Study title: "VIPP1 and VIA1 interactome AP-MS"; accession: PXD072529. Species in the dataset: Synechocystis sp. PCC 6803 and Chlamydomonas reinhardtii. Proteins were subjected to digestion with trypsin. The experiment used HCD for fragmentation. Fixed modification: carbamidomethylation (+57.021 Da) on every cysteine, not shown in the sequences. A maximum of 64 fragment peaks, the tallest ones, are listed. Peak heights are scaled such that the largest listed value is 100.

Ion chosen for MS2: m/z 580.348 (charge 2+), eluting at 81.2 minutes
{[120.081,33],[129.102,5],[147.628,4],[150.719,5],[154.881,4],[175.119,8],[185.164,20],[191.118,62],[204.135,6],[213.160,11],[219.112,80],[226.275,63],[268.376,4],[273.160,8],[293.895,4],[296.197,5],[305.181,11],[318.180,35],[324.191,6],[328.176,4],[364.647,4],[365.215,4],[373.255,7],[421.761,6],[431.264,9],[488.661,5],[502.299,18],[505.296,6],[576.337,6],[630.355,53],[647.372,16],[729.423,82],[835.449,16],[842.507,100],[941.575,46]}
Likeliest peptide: AFVLVQEVVR - 99%
Mods: none | Molecular formula: C54H90N14O14 | Organism: Chlamydomonas reinhardtii | Neutral mass: 1158.681 Da | Residues the ladder does not order: A1-F2
Assignments: 175.119 (y_1 +R), 373.255 (y_3 +VV), 502.299 (y_4 +E), 630.355 (y_5 +Q), 729.423 (y_6 +V), 365.215 (y_6(2+)), 842.507 (y_7 +L), 421.761 (y_7(2+)), 941.575 (y_8 +V), 219.112 (b_2 +AF), 318.180 (b_3 +V), 431.264 (b_4 +L), 191.118 (a_2), 185.164 (VL-CO internal), 213.160 (VL internal), 120.081 (Imm-F)